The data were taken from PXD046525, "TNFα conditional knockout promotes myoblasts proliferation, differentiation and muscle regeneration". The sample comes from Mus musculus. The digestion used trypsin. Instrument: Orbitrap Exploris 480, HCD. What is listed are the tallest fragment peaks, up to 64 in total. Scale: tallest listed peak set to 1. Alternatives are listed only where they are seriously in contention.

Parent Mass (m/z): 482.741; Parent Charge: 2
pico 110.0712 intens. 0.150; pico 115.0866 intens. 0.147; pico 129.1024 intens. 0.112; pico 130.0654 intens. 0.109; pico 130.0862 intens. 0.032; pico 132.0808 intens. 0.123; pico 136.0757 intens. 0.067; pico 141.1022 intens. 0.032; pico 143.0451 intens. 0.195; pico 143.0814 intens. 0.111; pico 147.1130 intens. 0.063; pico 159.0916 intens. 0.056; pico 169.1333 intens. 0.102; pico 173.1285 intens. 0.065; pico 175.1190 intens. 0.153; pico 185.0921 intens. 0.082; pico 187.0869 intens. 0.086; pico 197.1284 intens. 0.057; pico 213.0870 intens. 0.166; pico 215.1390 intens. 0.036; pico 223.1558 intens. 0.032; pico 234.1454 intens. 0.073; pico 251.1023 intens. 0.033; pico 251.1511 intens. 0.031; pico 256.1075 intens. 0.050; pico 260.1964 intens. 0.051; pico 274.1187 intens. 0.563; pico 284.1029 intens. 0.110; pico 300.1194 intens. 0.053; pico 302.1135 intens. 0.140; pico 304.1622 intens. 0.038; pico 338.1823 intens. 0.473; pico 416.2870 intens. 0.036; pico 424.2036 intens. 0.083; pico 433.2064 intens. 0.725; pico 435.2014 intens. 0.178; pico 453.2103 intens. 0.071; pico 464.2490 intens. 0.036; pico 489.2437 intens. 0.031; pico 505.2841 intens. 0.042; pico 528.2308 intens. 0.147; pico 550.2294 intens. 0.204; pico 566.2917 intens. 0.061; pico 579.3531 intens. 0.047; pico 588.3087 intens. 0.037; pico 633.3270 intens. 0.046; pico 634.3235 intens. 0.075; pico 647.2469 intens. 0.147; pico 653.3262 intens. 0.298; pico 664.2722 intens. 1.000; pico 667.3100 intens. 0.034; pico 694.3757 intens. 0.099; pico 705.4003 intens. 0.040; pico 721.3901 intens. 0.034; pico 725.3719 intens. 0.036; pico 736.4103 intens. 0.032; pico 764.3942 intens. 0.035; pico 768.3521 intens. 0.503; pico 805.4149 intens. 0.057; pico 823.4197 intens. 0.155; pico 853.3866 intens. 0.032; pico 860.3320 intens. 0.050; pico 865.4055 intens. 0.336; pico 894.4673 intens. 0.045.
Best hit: VPDSIDYR
Probability: 99%
Other contenders: none found
Formula: C42H65N11O15; Cleavages seen: 7 of 7; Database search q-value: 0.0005; Protein: Cathepsin K (Ctsk, P55097); Taxon: Mus musculus; Observed mass: 963.467 Da; Order not fixed by the main ion series: none
What each peak is:
imm(Y): 136.08
a_2+: 169.13
y_1+: 175.12
b_2+: 197.13
internal PDS: 300.12
y_2+: 338.18
y_7-H2O++: 424.20
y_7++: 433.21
y_3-H2O+: 435.20
y_3+: 453.21
internal PDSID: 528.23
y_4+: 566.29
y_5+: 653.33
y_6+: 768.35
y_7+: 865.41